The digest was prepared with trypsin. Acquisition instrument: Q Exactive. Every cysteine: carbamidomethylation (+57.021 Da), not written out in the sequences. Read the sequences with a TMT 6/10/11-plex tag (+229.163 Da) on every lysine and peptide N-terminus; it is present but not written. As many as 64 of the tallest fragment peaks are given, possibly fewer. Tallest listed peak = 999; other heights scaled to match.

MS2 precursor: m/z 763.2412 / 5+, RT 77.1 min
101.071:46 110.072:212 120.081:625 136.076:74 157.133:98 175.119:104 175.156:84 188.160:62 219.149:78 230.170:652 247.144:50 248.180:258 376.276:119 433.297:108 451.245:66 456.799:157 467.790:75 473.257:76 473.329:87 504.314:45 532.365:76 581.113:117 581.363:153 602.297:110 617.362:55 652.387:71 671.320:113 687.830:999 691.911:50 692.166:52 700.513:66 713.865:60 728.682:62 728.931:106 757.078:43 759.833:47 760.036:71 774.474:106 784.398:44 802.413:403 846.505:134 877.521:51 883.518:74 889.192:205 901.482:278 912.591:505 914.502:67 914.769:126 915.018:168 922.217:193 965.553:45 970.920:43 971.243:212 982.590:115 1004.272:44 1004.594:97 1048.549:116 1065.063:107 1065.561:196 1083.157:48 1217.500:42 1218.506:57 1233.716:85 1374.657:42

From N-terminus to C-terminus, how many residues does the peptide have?
Its length is 24 residues.

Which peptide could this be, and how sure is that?
NEESLVFVQTDKPIYKPEQTVKFR
P(correct): 0.99

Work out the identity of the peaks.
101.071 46 immonium Q
110.072 212 none
120.081 625 immonium F
136.076 74 immonium Y
157.133 98 none
175.119 104 y1
175.156 84 none
188.160 62 none
219.149 78 none
230.170 652 tag ion
247.144 50 none
248.180 258 none
376.276 119 none
433.297 108 none
451.245 66 none
456.799 157 none
467.790 75 none
473.257 76 b2
473.329 87 none
504.314 45 y6 2+
532.365 76 none
581.113 117 none
581.363 153 none
602.297 110 b3
617.362 55 y8 2+
652.387 71 none
671.320 113 b4-H2O
687.830 999 none
691.911 50 none
692.166 52 none
700.513 66 none
713.865 60 none
728.682 62 none
728.931 106 none
757.078 43 none
759.833 47 precursor-NH3 5+
760.036 71 precursor-NH3 5+ isotope
774.474 106 none
784.398 44 b5-H2O
802.413 403 b5
846.505 134 y15 3+
877.521 51 y10 2+
883.518 74 none
889.192 205 y16 3+
901.482 278 b6
912.591 505 none
914.502 67 none
914.769 126 none
915.018 168 none
922.217 193 y17 3+
965.553 45 none
970.920 43 none
971.243 212 y18 3+
982.590 115 y12 2+
1004.272 44 none
1004.594 97 none
1048.549 116 b7
1065.063 107 none
1065.561 196 none
1083.157 48 none
1217.500 42 none
1218.506 57 none
1233.716 85 y8
1374.657 42 none

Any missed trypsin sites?
Missed sites: 1, after K22.

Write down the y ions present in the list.
y1, y6, y8, y10, y12, y15, y16, y17 and y18.

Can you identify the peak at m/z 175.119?
What appears at m/z 175.119 is y1, namely the last residue (R), charge 1+.